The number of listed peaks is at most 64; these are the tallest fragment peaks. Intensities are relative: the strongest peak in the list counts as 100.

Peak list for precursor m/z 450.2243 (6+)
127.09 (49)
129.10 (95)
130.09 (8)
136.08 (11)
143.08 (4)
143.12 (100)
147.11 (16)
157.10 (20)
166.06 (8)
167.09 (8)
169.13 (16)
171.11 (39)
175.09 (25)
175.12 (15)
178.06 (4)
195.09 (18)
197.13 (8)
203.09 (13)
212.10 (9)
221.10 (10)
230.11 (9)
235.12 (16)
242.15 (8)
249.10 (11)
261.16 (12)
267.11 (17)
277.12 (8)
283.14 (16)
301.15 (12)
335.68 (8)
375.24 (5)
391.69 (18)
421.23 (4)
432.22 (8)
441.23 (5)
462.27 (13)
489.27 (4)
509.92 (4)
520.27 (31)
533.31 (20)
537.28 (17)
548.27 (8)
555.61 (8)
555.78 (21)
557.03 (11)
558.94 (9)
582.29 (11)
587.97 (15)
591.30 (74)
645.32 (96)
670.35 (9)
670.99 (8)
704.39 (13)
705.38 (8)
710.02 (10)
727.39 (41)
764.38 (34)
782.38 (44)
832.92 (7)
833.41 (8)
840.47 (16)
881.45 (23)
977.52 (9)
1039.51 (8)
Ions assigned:
175.12 y1 +R
375.24 y3 +TV
462.27 y4 +S
533.31 y5 +A
670.35 y6 +H
335.68 y6^2+
727.39 y7 +G
840.47 y8 +I
977.52 y9 +H
489.27 y9^2+
764.38 y15^2+
509.92 y15^3+
832.92 y16^2+ +H
555.61 y16^3+
881.45 y17^2+ +P
587.97 y17^3+
157.10 b2 +GV
129.10 a2
ID: GVAMNPVEHPHGGGNHQHIGHASTVR (prob. 0.90)
Chemical formula: C113H174N42O34S; Error: +4.6 ppm; Intensity explained: 29%; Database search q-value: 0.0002; Order not fixed by the main ion series: G1-V2, A3-H9, G12-Q17, T24-V25

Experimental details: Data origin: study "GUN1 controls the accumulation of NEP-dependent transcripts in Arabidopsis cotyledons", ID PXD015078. The sample material stems from Arabidopsis thaliana. The sample: strain: Col-0; genotype: wild type; material: seedlings (cotyledons); treatment: none (no lincomycin); time: 6 days after sowing; extract: soluble protein fraction. Protease: trypsin. The data come from Q Exactive.